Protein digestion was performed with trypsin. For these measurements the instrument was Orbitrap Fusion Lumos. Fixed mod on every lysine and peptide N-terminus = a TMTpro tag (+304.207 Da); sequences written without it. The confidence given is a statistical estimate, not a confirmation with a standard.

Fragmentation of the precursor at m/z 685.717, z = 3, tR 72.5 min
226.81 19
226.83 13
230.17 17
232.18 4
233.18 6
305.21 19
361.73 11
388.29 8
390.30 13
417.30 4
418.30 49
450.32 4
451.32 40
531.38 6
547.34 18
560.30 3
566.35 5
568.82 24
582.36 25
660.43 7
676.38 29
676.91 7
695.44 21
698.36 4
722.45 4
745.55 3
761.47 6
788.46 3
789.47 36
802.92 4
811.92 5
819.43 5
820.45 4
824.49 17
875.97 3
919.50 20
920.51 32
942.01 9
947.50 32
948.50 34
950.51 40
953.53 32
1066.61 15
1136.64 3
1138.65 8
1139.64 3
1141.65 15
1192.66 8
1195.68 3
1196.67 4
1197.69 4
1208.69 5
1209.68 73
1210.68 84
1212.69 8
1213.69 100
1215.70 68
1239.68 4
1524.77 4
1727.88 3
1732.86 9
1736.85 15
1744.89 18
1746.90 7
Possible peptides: {"LIESGDWLDRDK": 0.99}
Modified residues: only the fixed ones
Elemental formula: C79[13C]14H149N19[15N]4O28
Calculated monoisotopic mass: 2054.1293 Da
Matched intensity: 20%
Bonds covered: 7 of 11
Neutral mass: 2054.129 Da
Assignments: y1 (451.32), y2 (566.35), y3 (722.45), y3^2+ (361.73), y6 (1136.64), y6^2+ (568.82), y9^2+ (698.36), y10 (1524.77), y11^2+ (819.43), b1 (418.30), b2 (531.38), b3 (660.43), b6 (919.50), b11^2+ (802.92), y4-NH3 (820.45), y6-NH3^2+ (560.30), a1 (390.30), cleaved tag (305.21)